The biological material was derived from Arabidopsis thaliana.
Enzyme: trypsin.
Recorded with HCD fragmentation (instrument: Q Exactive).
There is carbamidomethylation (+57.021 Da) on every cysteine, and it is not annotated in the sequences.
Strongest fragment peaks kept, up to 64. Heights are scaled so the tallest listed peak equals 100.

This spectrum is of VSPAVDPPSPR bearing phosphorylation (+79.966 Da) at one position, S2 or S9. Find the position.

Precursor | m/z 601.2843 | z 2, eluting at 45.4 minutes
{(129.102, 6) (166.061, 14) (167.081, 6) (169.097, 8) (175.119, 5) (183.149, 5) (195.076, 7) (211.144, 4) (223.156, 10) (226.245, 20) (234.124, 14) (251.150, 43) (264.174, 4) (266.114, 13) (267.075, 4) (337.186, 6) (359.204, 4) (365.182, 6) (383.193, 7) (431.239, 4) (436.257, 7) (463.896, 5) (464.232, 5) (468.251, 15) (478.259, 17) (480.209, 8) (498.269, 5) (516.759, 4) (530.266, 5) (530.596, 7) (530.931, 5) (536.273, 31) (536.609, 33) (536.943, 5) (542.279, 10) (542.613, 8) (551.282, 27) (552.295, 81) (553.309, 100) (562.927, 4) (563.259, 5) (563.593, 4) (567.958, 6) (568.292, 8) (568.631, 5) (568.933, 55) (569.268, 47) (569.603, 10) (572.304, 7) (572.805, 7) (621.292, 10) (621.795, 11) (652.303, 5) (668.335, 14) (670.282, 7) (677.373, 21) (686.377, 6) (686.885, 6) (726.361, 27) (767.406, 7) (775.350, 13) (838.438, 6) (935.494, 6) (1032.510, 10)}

y9++ at 468.251, y5 at 553.309 and y6 at 668.335 can be matched with the modification on S2, but not with it on S9. The modification resides on S2; written in full, VS(ph)PAVDPPSPR.

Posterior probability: 99%
Peaks accounted for: y5 at 553.309; precursor-H3PO4++ at 552.295; b6-H3PO4 at 551.282; y9++ at 468.251; y6 at 668.335; b2-H3PO4 at 169.097; b5-H3PO4 at 436.257; internal-PAVD at 383.193; y7 at 767.406; b4-H3PO4 at 337.186; y8 at 838.438; y9 at 935.494; y1 at 175.119; b2 at 267.075; y3 at 359.204